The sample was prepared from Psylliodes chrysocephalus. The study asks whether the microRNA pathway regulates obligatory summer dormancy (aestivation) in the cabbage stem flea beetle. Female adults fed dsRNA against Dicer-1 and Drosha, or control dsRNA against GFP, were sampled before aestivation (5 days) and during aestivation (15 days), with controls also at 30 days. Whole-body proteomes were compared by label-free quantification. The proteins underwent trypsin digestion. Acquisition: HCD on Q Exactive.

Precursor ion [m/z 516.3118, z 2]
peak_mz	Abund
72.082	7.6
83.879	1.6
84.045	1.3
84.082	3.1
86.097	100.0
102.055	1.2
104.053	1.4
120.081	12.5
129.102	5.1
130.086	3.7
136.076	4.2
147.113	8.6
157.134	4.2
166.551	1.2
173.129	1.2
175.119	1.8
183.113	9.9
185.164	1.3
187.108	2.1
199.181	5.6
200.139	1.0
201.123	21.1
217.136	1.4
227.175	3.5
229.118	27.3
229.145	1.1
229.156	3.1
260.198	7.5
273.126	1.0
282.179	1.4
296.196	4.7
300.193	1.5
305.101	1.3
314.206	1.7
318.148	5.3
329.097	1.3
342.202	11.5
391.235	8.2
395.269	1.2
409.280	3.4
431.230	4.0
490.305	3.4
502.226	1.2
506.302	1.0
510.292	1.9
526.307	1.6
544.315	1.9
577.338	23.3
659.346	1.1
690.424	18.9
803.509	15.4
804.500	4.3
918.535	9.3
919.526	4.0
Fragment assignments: 147.11 [y(1)] | 260.20 [y(2)] | 391.24 [y(3)] | 490.31 [y(4)] | 577.34 [y(5)] | 690.42 [y(6)] | 803.51 [y(7)] | 918.54 [y(8)] | 229.12 [b(2)] | 342.20 [b(3)] | 129.10 [y(1)-H2O] | 130.09 [y(1)-NH3] | 201.12 [a(2)] | 314.21 [a(3)] | 187.11 [int SV] | 199.18 [int LL-CO] | 227.18 [int LL] | 282.18 [int LSV-H2O] | 300.19 [int LSV] | 318.15 [int SVM] | 431.23 [int LSVM] | 72.08 [imm. V] | 84.08 [imm. K-NH3] | 86.10 [imm. L/I] | 104.05 [imm. M]
Peptide call: LDLLSVMIK
Assignment confidence: secure, 99%
Modifications: none
Elemental formula: C47H86N10O13S
Calculated monoisotopic mass: 1030.6097 Da